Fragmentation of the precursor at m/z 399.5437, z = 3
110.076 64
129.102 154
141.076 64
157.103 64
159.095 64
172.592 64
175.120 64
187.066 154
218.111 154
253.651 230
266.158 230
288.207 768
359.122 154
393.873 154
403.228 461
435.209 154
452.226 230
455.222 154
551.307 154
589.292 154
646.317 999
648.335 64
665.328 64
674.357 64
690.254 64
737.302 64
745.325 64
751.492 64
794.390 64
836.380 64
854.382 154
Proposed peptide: KHWVGGEDIR (confidence 99%)
Elemental formula: C53H81N17O15
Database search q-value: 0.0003
Species: Cicer arietinum
Observed mass: 1195.609 Da
Residues whose order the peaks leave open: K1-H2, W3-V4, G6-E7
Peaks accounted for: 646.32 (y6), 288.21 (y2), 403.23 (y3), 266.16 (b2), 218.11 (b3-17^2+), 393.87 (precursor-17^3+), 435.21 (b3-17), 455.22 (b8^2+), 551.31 (b4), 589.29 (y5), 159.10 (immonium W), 175.12 (y1), 648.34 (b6-17), 794.39 (b7)

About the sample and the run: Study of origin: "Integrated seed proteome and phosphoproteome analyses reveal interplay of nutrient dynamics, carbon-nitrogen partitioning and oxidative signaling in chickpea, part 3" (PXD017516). In terms of species, the sample is from Cicer arietinum. Digestion of the proteins employed trypsin. The data come from TripleTOF 6600.